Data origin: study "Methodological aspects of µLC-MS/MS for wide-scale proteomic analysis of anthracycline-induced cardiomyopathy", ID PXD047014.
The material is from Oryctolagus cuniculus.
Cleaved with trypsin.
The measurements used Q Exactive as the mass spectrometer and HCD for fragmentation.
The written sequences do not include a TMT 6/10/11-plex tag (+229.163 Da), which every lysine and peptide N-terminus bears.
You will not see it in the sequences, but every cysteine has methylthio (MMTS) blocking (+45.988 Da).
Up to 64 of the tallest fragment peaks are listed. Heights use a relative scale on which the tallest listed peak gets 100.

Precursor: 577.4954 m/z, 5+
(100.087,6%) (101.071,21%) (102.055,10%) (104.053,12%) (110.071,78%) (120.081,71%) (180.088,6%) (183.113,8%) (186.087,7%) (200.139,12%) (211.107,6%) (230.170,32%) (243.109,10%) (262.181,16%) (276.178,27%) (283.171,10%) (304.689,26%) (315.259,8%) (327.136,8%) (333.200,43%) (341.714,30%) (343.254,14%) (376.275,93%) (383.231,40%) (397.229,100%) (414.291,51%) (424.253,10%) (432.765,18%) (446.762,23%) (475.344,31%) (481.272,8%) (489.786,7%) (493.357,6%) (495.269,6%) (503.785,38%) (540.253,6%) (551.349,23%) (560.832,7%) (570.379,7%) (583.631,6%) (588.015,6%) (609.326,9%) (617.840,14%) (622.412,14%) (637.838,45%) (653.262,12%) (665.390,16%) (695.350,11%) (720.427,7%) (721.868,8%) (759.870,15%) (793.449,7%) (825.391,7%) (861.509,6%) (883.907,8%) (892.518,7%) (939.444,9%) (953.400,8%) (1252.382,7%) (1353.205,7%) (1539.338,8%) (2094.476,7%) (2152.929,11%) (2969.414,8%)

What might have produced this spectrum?
LAHGGQVNLDMEDHRDEDFVK (confidence 99%)

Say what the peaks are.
{"397.229": "b6++", "376.275": "y1", "110.071": "imm H", "120.081": "imm F", "414.291": "b2", "637.838": "y8++", "333.200": "b5++", "503.785": "b8++", "230.170": "cleaved tag", "475.344": "y2", "276.178": "b3++", "304.689": "b4++", "551.349": "b3", "446.762": "b7++", "101.071": "imm Q", "665.390": "b5", "759.870": "y10++", "343.254": "b1", "622.412": "y3", "617.840": "b10++", "104.053": "imm M", "695.350": "y9++", "243.109": "internal GGQ", "102.055": "imm E", "939.444": "y13++", "609.326": "b10-NH3++", "315.259": "a1", "793.449": "b6", "892.518": "b7", "186.087": "internal GQ", "825.391": "y11++", "495.269": "b8-NH3++"}

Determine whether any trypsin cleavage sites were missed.
No cut occurred after R15, so the count is 1.

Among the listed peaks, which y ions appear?
y1, y2, y3, y8, y9, y10, y11 and y13.